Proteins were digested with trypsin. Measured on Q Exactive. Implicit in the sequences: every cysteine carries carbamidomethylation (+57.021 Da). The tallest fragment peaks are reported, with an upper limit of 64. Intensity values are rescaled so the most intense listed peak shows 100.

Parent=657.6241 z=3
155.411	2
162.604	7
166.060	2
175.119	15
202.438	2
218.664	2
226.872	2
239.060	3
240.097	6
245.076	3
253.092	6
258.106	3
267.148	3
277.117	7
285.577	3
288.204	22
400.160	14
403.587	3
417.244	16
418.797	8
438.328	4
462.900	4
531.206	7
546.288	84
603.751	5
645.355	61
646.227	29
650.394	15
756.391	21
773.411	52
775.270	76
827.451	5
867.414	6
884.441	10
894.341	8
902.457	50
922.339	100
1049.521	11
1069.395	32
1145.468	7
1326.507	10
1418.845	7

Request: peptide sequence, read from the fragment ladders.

Since the precursor at m/z 657.6241 has charge 3+, its neutral mass is 1969.850 Da.

y fragments, read from the C-terminus, starting with one water and one proton (19.018):
y1 175.119: +156.101 = R
y2 288.204: +113.085 = L/I
y3 417.244: +129.040 = E
y4 546.288: +129.044 = E
y5 645.355: +99.067 = V
y6 773.411: +128.056 = Q
y7 902.457: +129.046 = E
y8 1049.521: +147.064 = F
From the end of the y ladder to the whole peptide (MH+): 921.34 = a gap, left open

The b ladder begins at 1.007 (a proton) and is read from the N-terminus:
b2 253.092: +252.085 = a gap consistent with D + H
b3 400.160: +147.068 = F
b4 531.206: +131.046 = M
b5 646.227: +115.021 = D
b6 775.270: +129.043 = E
b7 922.339: +147.069 = F
b8 1069.395: +147.056 = F
b10 1326.507: +257.112 = a gap consistent with A + W, or E + Q

These steps get as far as (252.085 Da)FMDEFFEQVEELR, leaving the gaps open. Read L as L or I.

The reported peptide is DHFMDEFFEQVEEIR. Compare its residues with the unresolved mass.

DH weighs 252.086, for the gap of 252.085.
Peptide mass: 1969.852 Da (calculated).

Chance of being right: 99%
Labelled peaks: y1 175.119, y2 288.204, y3 417.244, y4 546.288, y5 645.355, y6 773.411, y7 902.457, y8 1049.521, b2 253.092, b3 400.160, b4 531.206, b5 646.227, b6 775.270, b7 922.339, b8 1069.395, b10 1326.507, y6-17 756.391, y7-18 884.441, a7 894.341, internal-EQ-18 240.097, internal-DE 245.076, internal-EQ 258.106, internal-EF 277.117